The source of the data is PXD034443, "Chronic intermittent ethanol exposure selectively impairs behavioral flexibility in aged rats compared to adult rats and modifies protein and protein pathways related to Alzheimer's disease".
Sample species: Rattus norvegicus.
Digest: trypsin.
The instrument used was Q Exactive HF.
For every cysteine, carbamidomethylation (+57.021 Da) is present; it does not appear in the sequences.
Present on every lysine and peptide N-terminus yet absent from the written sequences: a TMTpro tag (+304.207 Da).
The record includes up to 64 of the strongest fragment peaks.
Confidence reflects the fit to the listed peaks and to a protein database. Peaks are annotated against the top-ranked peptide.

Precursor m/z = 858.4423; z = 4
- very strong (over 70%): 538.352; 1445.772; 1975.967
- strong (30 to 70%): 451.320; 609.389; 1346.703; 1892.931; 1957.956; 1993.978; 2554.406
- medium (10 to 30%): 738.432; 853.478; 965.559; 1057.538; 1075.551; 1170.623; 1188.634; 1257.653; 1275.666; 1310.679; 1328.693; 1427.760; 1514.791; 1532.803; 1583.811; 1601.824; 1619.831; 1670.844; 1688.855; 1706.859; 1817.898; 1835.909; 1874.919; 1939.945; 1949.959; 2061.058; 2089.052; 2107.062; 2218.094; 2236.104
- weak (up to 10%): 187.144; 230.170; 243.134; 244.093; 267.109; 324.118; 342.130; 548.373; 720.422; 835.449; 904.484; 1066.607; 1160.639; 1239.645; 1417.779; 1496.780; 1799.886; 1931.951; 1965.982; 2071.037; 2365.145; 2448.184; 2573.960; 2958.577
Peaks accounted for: 1975.97 b17-H2O, 1445.77 b11, 538.35 y2, 609.39 y3, 1993.98 b17, 451.32 y1, 1346.70 b10, 1892.93 b16, 1835.91 b15, 738.43 y4, 2089.05 b18-H2O, 1328.69 b10-H2O, 1427.76 b11-H2O, 1817.90 b15-H2O, 1532.80 b12, 1688.86 b14-H2O, 1188.63 b8, 1514.79 b12-H2O, 1601.82 b13-H2O, 2236.10 b19, 1706.86 b14, 1275.67 b9, 2107.06 b18, 1874.92 b16-H2O, 1619.83 b13, 1257.65 b9-H2O, 1170.62 b8-H2O, 1057.54 b7-H2O, 1075.55 b7, 2218.09 b19-H2O, 965.56 y6, 904.48 b5, 2448.18 b21-H2O, 835.45 y5-NH3, 244.09 internal-NE, 2365.15 b20, 1965.98 a17, 720.42 y4-H2O, 1066.61 y7, 1417.78 a11, 243.13 internal-IE, 1160.64 a8
Top hit: EHGYLGNLSAVSSSEGTIEETLNEASK
Est. probability: 99%
Modifications: only the fixed ones
Mass error: +0.1 ppm
Matched intensity: 79%
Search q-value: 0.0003
Residues the ladder does not order: E1-L5, G6-N7, L22-N23